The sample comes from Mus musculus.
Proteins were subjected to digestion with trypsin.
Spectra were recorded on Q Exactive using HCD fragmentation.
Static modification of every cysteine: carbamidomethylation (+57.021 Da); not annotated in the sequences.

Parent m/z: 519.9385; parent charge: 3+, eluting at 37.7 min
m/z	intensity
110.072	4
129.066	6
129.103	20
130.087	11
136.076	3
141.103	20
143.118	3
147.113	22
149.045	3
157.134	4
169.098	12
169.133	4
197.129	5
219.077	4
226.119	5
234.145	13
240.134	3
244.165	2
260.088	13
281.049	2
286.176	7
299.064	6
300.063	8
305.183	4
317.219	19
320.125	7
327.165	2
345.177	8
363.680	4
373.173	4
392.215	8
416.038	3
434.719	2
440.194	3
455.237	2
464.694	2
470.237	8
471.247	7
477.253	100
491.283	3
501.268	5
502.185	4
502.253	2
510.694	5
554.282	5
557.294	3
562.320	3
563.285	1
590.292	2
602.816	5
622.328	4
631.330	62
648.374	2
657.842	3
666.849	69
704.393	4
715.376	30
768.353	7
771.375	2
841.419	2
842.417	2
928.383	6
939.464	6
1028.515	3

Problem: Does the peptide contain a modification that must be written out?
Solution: No modification to report.

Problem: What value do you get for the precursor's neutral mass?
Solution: First m/z − 1.00728, then × 3: 1556.794 Da.

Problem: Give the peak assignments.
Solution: 147.11 = y1 +K | 234.15 = y2 +S | 305.18 = y3 +A | 392.22 = y4 +S | 491.28 = y5 +V | 562.32 = y6 +A | 704.39 = y8 +AA | 602.82 = y13^2 | 631.33 = y14^2 +G | 666.85 = y15^2 +A | 715.38 = y16^2 +P | 477.25 = y16^3 | 129.07 = b2 +GA | 226.12 = b3 +P | 129.10 = y1-H2O | 130.09 = y1-NH3 | 622.33 = y14-H2O^2 | 657.84 = y15-H2O^2 | 141.10 = int. AP-CO | 169.10 = int. AP | 240.13 = int. APA | 345.18 = int. VSAS

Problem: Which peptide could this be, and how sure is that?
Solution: GAPAGSARADAAAVSASK (confidence 99%)